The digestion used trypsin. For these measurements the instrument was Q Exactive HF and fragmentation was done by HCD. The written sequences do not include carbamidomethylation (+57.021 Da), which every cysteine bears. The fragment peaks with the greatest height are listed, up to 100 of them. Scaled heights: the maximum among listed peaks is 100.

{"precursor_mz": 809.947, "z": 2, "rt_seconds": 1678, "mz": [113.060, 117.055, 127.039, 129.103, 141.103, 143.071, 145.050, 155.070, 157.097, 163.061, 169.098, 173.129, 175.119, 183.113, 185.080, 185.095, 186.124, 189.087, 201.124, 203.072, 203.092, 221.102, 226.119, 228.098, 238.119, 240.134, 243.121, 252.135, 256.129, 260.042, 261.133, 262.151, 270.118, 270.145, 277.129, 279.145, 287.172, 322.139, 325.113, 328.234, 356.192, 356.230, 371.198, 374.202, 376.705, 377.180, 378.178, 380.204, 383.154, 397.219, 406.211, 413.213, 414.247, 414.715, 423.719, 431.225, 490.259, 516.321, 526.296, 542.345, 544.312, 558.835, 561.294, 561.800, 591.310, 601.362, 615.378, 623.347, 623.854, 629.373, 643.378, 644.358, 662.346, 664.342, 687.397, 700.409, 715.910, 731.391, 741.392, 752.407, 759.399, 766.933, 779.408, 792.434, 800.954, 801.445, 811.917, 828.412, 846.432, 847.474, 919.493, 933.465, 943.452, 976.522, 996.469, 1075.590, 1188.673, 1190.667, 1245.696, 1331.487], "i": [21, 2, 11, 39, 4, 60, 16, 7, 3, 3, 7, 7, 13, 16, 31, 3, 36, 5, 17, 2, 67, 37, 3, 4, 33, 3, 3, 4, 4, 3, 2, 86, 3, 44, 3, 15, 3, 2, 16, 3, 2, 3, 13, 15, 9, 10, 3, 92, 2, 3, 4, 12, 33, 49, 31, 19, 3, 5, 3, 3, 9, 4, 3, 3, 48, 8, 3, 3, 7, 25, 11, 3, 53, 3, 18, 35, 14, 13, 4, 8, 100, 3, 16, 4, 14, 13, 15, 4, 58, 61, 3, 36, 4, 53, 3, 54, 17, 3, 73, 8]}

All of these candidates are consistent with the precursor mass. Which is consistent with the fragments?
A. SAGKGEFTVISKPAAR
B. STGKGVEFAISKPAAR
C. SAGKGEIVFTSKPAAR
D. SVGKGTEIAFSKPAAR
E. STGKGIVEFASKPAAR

E; STGKGIVEFASKPAAR. A count of matched b and y ions gives 4 for A, 12 for B, 4 for C, 6 for D and 19 for E.

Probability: 0.99
Peaks accounted for: 175.119 [y1], 414.247 [y4], 542.345 [y5], 629.373 [y6], 700.409 [y7], 847.474 [y8], 976.522 [y9], 1075.590 [y10], 1188.673 [y11], 1245.696 [y12], 623.347 [y12++], 687.397 [y13++], 715.910 [y14++], 189.087 [b2], 374.202 [b4], 431.225 [b5], 544.312 [b6], 643.378 [b7], 919.493 [b9], 397.219 [y4-NH3], 228.098 [b3-H2O], 356.192 [b4-H2O], 413.213 [b5-H2O], 526.296 [b6-H2O], 615.378 [a7], 240.134 [int. PAA], 287.172 [int. TGK], 356.230 [int. GKGI]